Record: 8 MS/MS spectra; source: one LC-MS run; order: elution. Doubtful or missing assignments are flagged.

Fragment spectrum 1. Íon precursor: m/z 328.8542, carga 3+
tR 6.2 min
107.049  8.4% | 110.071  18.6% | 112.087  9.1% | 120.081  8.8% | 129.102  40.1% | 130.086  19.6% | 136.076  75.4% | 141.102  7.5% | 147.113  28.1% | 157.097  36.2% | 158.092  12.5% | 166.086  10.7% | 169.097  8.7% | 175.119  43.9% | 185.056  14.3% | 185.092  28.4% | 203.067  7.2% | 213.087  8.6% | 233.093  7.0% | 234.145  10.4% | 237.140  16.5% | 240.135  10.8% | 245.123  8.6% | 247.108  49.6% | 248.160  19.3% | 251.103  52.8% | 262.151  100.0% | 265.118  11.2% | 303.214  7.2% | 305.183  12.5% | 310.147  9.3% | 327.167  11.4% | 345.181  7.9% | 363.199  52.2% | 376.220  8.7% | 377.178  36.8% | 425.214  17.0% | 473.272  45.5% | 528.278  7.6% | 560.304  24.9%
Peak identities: y1+ +K = 147.11, y2+ +T = 248.16, y1-H2O+ = 129.10, y1-NH3+ = 130.09, y3-H2O+ = 345.18, y6-NH3++ = 327.17, imm. H = 110.07
Match: KVSHVADTK 0.90
Neutral mass: 983.541 Da

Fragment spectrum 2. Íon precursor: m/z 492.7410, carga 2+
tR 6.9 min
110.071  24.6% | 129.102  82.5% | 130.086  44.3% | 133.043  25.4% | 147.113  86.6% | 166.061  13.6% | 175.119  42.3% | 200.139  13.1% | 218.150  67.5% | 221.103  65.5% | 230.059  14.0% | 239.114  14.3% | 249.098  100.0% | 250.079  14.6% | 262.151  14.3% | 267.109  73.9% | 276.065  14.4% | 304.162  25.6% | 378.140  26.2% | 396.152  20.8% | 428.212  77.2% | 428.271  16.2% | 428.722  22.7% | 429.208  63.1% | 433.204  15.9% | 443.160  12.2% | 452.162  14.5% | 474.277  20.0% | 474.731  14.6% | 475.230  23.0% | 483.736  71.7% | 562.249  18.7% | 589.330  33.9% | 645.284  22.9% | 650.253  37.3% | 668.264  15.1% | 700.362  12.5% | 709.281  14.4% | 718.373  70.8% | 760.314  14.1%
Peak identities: y1+ +K = 147.11, y2+ +A = 218.15, y6+ = 589.33, y7+ +E = 718.37, b2+ +EH = 267.11, b3+ +E = 396.15, b6+ +TNG = 668.26, y1-H2O+ = 129.10, y1-NH3+ = 130.09, y2-H2O+ = 200.14, y7-H2O+ = 700.36, b3-H2O+ = 378.14, b6-H2O+ = 650.25, a2+ = 239.11, precursor-H2O++ = 483.74, imm. H = 110.07
Match: EHETNGVAK 0.98
Neutral mass: 983.467 Da

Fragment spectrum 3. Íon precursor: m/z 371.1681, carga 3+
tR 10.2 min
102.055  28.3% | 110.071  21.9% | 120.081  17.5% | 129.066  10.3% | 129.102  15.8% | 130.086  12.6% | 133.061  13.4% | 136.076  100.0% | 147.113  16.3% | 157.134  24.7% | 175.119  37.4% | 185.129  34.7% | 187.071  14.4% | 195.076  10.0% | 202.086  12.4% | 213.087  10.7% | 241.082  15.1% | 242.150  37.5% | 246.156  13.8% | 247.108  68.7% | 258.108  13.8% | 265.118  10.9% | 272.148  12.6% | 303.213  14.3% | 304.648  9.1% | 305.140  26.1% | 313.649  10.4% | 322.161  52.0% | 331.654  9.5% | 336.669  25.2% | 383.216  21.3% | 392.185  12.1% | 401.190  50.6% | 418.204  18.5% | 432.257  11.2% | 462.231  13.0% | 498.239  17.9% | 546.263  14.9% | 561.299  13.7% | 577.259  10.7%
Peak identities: y1+ +K = 147.11, y2+ +R = 303.21, y3+ +E = 432.26, y4+ +E = 561.30, y1-H2O+ = 129.10, y1-NH3+ = 130.09, y4-H2O++ = 272.15, y5-H2O++ = 336.67, y6-H2O++ = 401.19, a1+ = 102.06, a2+ = 265.12, imm. Y = 136.08
Match: EYEEEERK 0.99
Neutral mass: 1110.482 Da

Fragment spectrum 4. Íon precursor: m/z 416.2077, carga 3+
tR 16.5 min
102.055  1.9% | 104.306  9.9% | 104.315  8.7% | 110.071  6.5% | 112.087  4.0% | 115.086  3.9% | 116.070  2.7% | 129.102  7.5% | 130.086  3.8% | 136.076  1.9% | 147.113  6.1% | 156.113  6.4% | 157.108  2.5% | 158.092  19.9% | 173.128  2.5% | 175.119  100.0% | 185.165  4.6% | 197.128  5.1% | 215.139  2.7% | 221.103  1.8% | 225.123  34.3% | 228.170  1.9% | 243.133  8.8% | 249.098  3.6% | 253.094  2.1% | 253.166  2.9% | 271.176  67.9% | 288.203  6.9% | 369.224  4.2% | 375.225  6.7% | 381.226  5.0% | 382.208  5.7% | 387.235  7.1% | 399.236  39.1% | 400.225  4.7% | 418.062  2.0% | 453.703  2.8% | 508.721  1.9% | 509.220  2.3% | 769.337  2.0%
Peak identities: y1+ +K = 147.11, y6+ = 769.34, y7++ +H = 453.70, y1-H2O+ = 129.10, y1-NH3+ = 130.09, y8-H2O++ = 508.72, y8-NH3++ = 509.22, a2+ = 185.17, imm. E = 102.06, imm. H = 110.07, imm. Y = 136.08
Match: VLQHYQESDK 0.90
Neutral mass: 1245.601 Da

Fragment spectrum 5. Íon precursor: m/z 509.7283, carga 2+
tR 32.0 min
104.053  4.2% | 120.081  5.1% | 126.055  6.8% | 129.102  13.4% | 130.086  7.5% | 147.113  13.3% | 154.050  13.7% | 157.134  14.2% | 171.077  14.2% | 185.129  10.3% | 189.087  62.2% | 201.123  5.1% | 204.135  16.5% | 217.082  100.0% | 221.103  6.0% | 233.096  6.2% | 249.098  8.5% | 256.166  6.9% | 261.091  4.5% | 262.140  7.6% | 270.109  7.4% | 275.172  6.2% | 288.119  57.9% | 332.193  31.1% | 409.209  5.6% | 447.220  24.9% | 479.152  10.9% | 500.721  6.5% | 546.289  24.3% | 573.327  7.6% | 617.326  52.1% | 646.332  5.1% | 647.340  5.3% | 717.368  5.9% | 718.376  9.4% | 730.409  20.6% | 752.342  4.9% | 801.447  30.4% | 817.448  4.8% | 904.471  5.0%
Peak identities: y1+ +K = 147.11, y2+ +D = 262.14, y3+ +F = 409.21, y6+ +DDI = 752.34, y1-H2O+ = 129.10, y1-NH3+ = 130.09, b2-H2O+ = 249.10, b4-H2O+ = 479.15, precursor-H2O++ = 500.72, imm. F = 120.08
Match: EHDDIFDK 0.90
Neutral mass: 1017.442 Da

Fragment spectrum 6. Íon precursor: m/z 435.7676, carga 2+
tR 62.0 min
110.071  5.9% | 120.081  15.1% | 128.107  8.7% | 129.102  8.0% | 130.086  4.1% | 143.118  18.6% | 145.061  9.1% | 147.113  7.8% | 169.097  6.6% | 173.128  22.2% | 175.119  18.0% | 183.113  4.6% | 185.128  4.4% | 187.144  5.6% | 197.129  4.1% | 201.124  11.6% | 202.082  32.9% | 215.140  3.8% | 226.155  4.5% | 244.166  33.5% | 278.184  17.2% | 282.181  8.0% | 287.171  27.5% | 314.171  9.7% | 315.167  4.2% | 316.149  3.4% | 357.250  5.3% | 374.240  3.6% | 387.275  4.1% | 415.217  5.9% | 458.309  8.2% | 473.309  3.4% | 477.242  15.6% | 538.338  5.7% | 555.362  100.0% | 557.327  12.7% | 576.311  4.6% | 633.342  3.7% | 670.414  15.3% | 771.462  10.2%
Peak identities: y1+ +K = 147.11, y2+ +P = 244.17, y3+ +L = 357.25, y5+ +EA = 557.33, y6+ +L = 670.41, y7+ +T = 771.46, b2+ +VT = 201.12, y1-H2O+ = 129.10, y1-NH3+ = 130.09, y2-H2O+ = 226.16, b2-H2O+ = 183.11, a2+ = 173.13, ALP internal = 282.18, LEA internal = 314.17, TLEA internal = 415.22
Match: VTLEALPK 0.99
Neutral mass: 869.521 Da

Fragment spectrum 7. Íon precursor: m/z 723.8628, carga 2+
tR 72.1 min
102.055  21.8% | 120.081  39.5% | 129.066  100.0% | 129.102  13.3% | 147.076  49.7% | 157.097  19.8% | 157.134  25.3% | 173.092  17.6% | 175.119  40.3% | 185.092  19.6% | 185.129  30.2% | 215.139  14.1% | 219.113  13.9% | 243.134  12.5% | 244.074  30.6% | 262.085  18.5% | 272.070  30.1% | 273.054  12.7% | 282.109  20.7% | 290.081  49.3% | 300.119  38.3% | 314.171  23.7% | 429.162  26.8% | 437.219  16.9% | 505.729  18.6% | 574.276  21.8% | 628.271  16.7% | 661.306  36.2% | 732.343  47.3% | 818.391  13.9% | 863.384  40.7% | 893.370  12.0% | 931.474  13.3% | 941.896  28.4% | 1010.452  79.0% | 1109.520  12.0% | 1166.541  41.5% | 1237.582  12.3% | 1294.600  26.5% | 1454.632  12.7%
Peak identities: y8+ = 818.39, y9+ +I = 931.47, b2+ +AL = 185.13, b3+ +E = 314.17, y1-H2O+ = 129.10, a2+ = 157.13, imm. E = 102.06
Match: ALEMAIEAGAEDVK 0.90
Neutral mass: 1445.711 Da
Apparently also in the isolation window: EC[Carbamidomethyl]PSDEC[Carbamidomethyl]GAGVFMASHFDR (3+, m/z 724.63): y1+ = 175.12, b2+ = 290.08, y4+ = 574.28, y5+ = 661.31, y6+ = 732.34, y7+ = 863.38, y8+ = 1010.45, y9+ = 1109.52, y10+ = 1166.54, y11+ = 1237.58, y12+ = 1294.60, y13+ = 1454.63

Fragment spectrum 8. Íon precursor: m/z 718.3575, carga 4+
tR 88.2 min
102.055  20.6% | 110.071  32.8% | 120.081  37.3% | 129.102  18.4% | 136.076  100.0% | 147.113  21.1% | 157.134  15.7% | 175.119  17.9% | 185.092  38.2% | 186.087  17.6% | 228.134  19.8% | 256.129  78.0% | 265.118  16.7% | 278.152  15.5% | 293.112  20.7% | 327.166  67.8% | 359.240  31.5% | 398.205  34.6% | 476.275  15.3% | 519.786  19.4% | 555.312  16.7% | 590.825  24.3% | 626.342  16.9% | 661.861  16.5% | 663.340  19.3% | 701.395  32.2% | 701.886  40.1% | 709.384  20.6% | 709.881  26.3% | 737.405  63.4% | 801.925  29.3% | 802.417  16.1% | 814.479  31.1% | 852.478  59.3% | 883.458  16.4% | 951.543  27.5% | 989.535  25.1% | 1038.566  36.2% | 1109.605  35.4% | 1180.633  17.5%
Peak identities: y1+ +K = 147.11, y2+ +M = 278.15, y7+ = 852.48, y8+ +H = 989.54, y13++ = 701.89, y14++ +A = 737.41, y15++ +E = 801.93, y16++ +Y = 883.46, y1-H2O+ = 129.10, a2+ = 157.13, AGG internal = 186.09, imm. E = 102.06, imm. H = 110.07, imm. Y = 136.08
Match: LATM[Oxidation]MVQGQEYEAGGSVIHPLNLHMK 0.55; or LATMM[Oxidation]VQGQEYEAGGSVIHPLNLHMK 0.30
These differ only in where the modification sits.
Neutral mass: 2869.401 Da

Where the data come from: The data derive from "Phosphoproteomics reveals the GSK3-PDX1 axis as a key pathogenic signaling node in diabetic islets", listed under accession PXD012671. Organisms in this study: Homo sapiens and Mus musculus. The sample: material: pancreatic islets. The sample was digested using trypsin. Instrument = Q Exactive; fragmentation = HCD.